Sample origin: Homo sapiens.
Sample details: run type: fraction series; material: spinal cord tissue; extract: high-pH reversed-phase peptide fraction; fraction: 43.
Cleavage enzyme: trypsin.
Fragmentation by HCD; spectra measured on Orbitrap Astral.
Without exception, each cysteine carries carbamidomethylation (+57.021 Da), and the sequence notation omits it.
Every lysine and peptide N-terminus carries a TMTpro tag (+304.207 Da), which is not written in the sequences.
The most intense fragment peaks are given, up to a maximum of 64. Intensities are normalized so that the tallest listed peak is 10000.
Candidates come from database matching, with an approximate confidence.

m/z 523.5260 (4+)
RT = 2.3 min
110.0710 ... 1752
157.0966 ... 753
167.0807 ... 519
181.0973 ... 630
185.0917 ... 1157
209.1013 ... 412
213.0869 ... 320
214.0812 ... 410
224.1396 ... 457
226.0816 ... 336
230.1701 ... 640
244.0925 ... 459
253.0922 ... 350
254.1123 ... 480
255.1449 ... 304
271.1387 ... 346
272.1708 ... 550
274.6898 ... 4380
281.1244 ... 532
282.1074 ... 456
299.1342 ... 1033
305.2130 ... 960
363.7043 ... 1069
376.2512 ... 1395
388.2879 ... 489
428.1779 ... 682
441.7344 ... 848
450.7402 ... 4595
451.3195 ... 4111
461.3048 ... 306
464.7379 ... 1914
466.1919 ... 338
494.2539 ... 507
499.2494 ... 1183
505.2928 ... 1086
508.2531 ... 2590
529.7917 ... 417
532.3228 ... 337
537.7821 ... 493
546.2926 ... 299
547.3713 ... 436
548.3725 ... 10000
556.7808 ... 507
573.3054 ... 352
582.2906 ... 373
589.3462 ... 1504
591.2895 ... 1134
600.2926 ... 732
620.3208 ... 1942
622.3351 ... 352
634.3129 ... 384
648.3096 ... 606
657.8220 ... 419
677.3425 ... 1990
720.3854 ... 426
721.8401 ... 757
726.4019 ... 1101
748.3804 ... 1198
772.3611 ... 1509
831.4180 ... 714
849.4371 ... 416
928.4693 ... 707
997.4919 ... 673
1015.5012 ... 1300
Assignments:
548.3725 y2
274.6898 y2++
451.3195 y1
677.3425 b4
620.3208 b3
376.2512 b1
1015.5012 b8
748.3804 b5
185.0917 internal PS
505.2928 b2
299.1342 internal PSN
305.2130 whole tag
157.0966 internal PS-CO
831.4180 b6-H2O
928.4693 b7-H2O
428.1779 internal PSNE
997.4919 b8-H2O
281.1244 internal PSN-H2O
167.0807 internal PS(-h2o)
254.1123 internal S(-h2o)PS
244.0925 internal NE
720.3854 a5
529.7917 y7-H2O++
573.3054 y8++
226.0816 internal NE-H2O
Rank 1: AEDGATPS(-h2o)PSNETPK [55%] or AEDGAT(-h2o)PSPSNETPK [30%]
Same sequence; the site is what is uncertain.
Species: Homo sapiens